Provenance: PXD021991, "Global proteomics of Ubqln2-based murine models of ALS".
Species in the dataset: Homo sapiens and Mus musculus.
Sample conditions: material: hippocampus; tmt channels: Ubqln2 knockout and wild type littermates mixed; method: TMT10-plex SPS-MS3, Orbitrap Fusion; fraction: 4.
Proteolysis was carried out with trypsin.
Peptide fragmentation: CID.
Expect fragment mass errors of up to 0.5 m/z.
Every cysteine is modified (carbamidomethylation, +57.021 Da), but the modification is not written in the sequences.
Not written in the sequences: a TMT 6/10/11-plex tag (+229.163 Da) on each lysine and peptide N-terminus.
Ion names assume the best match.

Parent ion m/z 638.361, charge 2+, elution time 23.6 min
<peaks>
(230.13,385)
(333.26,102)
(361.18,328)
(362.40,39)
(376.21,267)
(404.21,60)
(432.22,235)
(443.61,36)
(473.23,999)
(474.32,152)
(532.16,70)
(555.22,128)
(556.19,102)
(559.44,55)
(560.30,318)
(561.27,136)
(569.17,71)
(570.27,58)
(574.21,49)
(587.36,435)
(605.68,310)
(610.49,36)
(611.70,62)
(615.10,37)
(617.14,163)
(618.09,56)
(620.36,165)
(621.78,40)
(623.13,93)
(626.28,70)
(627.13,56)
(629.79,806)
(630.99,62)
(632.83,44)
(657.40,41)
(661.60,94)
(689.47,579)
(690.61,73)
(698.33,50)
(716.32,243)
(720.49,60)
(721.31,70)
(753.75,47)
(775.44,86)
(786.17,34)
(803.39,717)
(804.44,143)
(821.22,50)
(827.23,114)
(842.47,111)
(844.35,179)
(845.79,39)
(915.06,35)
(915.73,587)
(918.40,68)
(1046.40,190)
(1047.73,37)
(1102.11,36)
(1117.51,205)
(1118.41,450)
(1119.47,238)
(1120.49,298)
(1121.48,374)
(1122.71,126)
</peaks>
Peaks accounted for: y1 at 376.21, y2 at 473.23, y3 at 587.36, y4 at 716.32, y5 at 844.35, b1 at 361.18, b2 at 432.22, b3 at 560.30, b4 at 689.47, b5 at 803.39, y4-H2O at 698.33, a1 at 333.26, a2 at 404.21, prec-H2O 2+ at 629.79, y2 M+1 at 474.32, b3 M+1 at 561.27, b4 M+1 at 690.61, b5 M+1 at 804.44
Best match: MAQENPK
Estimated confidence: 99%
Mods: only the fixed ones; Calculated monoisotopic mass: 1274.7059 Da; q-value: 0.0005